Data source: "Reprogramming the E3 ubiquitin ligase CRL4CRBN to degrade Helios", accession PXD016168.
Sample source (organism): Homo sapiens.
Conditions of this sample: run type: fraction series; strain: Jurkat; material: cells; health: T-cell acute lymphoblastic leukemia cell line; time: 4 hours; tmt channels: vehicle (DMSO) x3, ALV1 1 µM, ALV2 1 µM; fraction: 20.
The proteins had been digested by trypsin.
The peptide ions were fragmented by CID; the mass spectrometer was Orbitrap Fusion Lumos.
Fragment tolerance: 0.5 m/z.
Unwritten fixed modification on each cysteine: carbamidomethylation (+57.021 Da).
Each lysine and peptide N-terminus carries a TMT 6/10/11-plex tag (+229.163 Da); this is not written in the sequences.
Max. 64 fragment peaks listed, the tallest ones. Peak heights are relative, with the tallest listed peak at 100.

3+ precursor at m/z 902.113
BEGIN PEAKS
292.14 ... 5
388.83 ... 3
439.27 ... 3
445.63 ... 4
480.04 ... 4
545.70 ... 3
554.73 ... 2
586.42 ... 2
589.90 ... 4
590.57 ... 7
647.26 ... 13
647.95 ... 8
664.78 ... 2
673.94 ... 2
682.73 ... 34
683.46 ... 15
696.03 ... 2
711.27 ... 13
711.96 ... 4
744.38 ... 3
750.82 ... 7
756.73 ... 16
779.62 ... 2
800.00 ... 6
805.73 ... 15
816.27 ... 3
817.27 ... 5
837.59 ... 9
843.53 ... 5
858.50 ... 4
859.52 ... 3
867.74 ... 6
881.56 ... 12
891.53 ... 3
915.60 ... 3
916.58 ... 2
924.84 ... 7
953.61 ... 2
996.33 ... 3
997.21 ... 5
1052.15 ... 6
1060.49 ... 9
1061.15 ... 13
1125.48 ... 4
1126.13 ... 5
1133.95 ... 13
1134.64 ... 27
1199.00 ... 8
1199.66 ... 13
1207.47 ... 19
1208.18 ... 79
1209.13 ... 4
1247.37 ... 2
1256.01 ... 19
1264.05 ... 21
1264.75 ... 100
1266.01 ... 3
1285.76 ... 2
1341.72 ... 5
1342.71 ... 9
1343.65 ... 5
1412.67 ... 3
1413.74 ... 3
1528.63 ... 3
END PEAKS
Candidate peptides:
* HVGPGVLSMANAGPNTNGSQFFIC, 99%
Mods: only the fixed ones; Elemental formula: C115[13C]4H183N32[15N]O35S2; Calculated monoisotopic mass: 2703.3100 Da; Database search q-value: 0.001; Taxon: Homo sapiens; Neutral mass: 2703.317 Da; Residues whose order the peaks leave open: H1-V6, L7-A10, P14-Q20
Identified fragments:
| m/z | ion |
|---|---|
| 292.14 | y2 |
| 439.27 | y3 |
| 586.42 | y4 |
| 1341.72 | y12 |
| 1412.67 | y13 |
| 388.83 | b6++ |
| 589.90 | b10++ |
| 647.26 | b11++ |
| 682.73 | b12++ |
| 711.27 | b13++ |
| 1060.49 | b20++ |
| 1133.95 | b21++ |
| 1207.47 | b22++ |
| 1264.05 | b23++ |
| 1264.75 | a11 |